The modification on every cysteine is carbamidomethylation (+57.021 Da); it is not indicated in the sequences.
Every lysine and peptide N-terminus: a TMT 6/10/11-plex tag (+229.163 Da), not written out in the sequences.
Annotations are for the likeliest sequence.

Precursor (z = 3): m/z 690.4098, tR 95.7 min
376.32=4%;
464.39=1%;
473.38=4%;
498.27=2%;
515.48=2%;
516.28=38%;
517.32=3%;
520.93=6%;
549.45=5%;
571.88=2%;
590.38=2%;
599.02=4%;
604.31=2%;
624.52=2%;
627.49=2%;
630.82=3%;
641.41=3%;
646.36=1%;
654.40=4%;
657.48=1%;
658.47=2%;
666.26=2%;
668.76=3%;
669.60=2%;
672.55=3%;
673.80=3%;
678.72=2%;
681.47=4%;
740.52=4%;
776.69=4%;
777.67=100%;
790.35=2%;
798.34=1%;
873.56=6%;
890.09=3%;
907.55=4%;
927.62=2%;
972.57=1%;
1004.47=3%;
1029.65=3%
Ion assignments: 498.27 (y5-H2O), 515.48 (y8++), 516.28 (y5), 517.32 (y5 13C), 520.93 (b8++), 549.45 (b9++), 599.02 (b10++), 641.41 (b4), 777.67 (b11++), 873.56 (y6), 890.09 (b13++), 1029.65 (y8)
Sequence: QVAITGQLGVKPQTGN
Estimated confidence: probable
PTMs: only the fixed ones | Elemental formula: C85[13C]8H159N23[15N]2O27 | Calculated mass: 2068.2046 Da | Mass error: +1.4 ppm | Explained intensity: 71% | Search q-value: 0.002 | From protein: Nuclear factor related to kappa-B-binding protein (NFRKB, Q6P4R8) | Taxon: Homo sapiens

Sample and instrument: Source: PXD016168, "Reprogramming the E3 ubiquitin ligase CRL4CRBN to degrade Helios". The sample material stems from Homo sapiens. The digesting enzyme was trypsin. Peptides were fragmented with CID and the spectra were recorded on Orbitrap Fusion Lumos. Fragment m/z values are accurate only to about 0.5.